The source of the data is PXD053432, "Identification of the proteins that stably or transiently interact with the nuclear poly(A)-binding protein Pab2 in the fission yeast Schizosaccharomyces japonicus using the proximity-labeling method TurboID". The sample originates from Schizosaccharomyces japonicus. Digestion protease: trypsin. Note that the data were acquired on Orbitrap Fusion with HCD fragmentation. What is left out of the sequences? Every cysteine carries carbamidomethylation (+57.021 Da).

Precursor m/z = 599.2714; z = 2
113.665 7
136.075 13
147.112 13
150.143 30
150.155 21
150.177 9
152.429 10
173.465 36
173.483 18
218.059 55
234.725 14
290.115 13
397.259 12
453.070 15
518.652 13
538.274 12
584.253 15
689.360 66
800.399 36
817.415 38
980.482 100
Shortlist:
* GCYQYELHK (99%)
Modifications: only the fixed ones
Monoisotopic mass: 1196.5284 Da
Mass error: -0.2 ppm
Share of listed intensity explained: 61%
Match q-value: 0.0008
Protein's organism: Schizosaccharomyces japonicus
Observed mass: 1196.528 Da
Stretches of unproven order: G1-C2, Y5-E6, L7-H8
Identified fragments: y1 +K (147.112), y3 +LH (397.259), y5 +YE (689.360), y6 +Q (817.415), y7 +Y (980.482), b2 +GC (218.059), y6-NH3 (800.399), immonium Y (136.075)